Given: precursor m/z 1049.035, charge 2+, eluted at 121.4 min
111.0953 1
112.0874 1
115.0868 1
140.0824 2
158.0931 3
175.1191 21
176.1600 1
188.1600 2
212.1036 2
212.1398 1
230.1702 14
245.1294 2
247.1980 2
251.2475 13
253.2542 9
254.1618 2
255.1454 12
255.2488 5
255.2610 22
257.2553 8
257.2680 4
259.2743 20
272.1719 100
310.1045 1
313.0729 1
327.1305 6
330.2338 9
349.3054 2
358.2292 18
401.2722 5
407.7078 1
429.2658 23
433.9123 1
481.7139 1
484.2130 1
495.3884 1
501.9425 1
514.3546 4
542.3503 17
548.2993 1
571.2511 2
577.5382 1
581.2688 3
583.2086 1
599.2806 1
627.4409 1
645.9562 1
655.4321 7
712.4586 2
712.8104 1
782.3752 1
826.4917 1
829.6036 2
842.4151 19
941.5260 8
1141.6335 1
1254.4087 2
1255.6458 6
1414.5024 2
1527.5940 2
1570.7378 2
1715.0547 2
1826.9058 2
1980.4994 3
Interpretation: [TMT6plex]-QALLGGGDAQDPFPNDPR (very strong, 99%)
PTMs: a TMT 6/10/11-plex tag on the N-terminus; Calculated monoisotopic mass: 2096.0490 Da; Explained intensity: 70%; Cleavages seen: 10 of 17; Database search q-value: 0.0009; Residues whose order the peaks leave open: A9-D11, P12-D16
Matched peaks: 175.1191 (y1), 272.1719 (y2), 842.4151 (y7), 358.2292 (b1), 429.2658 (b2), 542.3503 (b3), 655.4321 (b4), 712.4586 (b5), 826.4917 (b7), 941.5260 (b8), 1255.6458 (b11), 158.0931 (y1-NH3), 254.1618 (y2-H2O), 255.1454 (y2-NH3), 484.2130 (y4-NH3), 581.2688 (y5-NH3), 712.8104 (y14-H2O^2+), 330.2338 (a1), 401.2722 (a2), 514.3546 (a3), 627.4409 (a4), 212.1036 (int PN), 245.1294 (int PF), 327.1305 (int PND), 571.2511 (int PFPND), 112.0874 (imm R-NH3), 230.1702 (tag ion)

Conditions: Species sampled: Mytilus galloprovincialis. Sample details: run type: fraction series; material: hemocytes; tmt mix: 5 control and 5 Vibrio splendidus infected pools; fraction: high pH fraction 4. Enzyme: trypsin. The mass spectrometer was LTQ Orbitrap Elite.